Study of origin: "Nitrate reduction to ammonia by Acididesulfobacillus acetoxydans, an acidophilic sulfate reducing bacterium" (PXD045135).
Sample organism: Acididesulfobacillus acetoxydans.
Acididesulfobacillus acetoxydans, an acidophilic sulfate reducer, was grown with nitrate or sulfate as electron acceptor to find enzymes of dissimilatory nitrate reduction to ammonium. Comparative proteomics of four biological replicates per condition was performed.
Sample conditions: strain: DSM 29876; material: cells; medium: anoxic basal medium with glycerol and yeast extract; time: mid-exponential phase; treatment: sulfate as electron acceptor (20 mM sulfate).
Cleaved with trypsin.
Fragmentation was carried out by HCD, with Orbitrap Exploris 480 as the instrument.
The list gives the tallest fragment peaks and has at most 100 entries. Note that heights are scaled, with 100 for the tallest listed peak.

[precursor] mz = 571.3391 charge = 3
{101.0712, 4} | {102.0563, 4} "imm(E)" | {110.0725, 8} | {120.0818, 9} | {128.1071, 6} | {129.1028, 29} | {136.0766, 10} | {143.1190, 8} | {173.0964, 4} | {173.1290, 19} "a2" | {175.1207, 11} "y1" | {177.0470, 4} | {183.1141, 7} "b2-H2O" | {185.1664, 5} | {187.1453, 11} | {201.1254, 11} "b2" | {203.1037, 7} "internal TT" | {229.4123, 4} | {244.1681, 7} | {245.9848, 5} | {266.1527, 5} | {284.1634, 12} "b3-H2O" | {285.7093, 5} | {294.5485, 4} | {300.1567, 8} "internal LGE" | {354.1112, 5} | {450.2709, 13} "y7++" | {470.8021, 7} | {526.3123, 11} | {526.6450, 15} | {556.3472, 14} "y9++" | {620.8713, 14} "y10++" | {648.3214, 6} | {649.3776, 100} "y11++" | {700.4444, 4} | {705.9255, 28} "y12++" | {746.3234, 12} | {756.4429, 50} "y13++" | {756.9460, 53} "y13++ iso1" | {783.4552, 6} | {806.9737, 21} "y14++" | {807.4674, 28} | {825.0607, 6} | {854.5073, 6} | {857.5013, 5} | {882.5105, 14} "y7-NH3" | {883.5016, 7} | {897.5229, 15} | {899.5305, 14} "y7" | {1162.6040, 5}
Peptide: VTTLGELVPILNRMR
P(correct): 0.99
Modified residues: none
Chemical formula: C75H134N22O21S
Calculated monoisotopic mass: 1710.9815 Da
Cleavages seen: 8 of 14
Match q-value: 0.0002
Protein: CO-methylating acetyl-CoA synthase (DEACI_1304, A0A8S0WGF2)
Position in protein: 73-87
Taxon: Acididesulfobacillus acetoxydans